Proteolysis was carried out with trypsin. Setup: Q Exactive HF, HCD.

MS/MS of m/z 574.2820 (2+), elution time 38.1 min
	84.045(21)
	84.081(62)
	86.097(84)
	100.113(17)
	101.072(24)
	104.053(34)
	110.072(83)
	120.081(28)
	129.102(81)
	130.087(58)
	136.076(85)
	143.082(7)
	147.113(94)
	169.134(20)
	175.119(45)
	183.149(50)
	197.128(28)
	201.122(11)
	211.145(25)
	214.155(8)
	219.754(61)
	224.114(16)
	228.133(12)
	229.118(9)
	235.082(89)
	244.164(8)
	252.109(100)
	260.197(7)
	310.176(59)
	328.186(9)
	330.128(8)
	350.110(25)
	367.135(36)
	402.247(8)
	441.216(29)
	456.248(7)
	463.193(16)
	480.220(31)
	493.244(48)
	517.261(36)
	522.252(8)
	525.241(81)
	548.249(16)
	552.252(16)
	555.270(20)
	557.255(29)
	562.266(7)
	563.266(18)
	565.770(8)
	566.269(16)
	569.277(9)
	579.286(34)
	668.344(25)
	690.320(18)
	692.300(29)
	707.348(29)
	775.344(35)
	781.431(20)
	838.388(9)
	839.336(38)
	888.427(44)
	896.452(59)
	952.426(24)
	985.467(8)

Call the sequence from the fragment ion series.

The uncharged mass of the precursor at m/z 574.2820 (2+) is 1146.549 Da.

The y-ion series, read from the C-terminus, with a start of 19.018 (water plus a proton):
y1 147.113: +128.095 = K
y2 310.176: +163.063 = Y
y3 441.216: +131.040 = M
y4 569.277: +128.061 = Q
y5 668.344: +99.067 = V
y6 781.431: +113.087 = L/I
y7 896.452: +115.021 = D
Remaining mass between the last y ion and MH+: 251.10 = a gap that could be H + N

Beginning at a proton (1.007), read the b ions from the N-terminus:
b2 252.109: +251.102 = a gap that could be H + N
b3 367.135: +115.026 = D
b4 480.220: +113.085 = L/I
b5 579.286: +99.066 = V
b6 707.348: +128.062 = Q
b7 838.388: +131.040 = M
The last b ion falls 291.16 short of MH+ minus water, which corresponds to a gap that could be K + Y

Sequence with mass gaps: [gap 251.102]DLVQMYK. I and L are not distinguished.

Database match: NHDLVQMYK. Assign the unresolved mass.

251.102: NH, 251.102 by calculation
The whole peptide comes to 1146.549 Da, against 1146.549 measured.

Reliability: secure
Peak annotations:
* 84.05 = imm(Q-NH3)
* 84.08 = imm(K-NH3)
* 86.10 = imm(L/I)
* 101.07 = imm(Q)
* 104.05 = imm(M)
* 110.07 = imm(H)
* 129.10 = y1-H2O
* 130.09 = y1-NH3
* 136.08 = imm(Y)
* 147.11 = y1
* 201.12 = internal-DL-CO
* 224.11 = a2
* 228.13 = internal-VQ
* 229.12 = internal-DL
* 235.08 = b2-NH3
* 252.11 = b2
* 310.18 = y2
* 328.19 = internal-DLV
* 350.11 = b3-NH3
* 367.14 = b3
* 441.22 = y3
* 456.25 = internal-DLVQ
* 463.19 = b4-NH3
* 480.22 = b4
* 517.26 = y8++
* 552.25 = y4-NH3
* 562.27 = b5-NH3
* 565.77 = prec-NH3++
* 569.28 = y4
* 579.29 = b5
* 668.34 = y5
* 690.32 = b6-NH3
* 707.35 = b6
* 781.43 = y6
* 838.39 = b7
* 896.45 = y7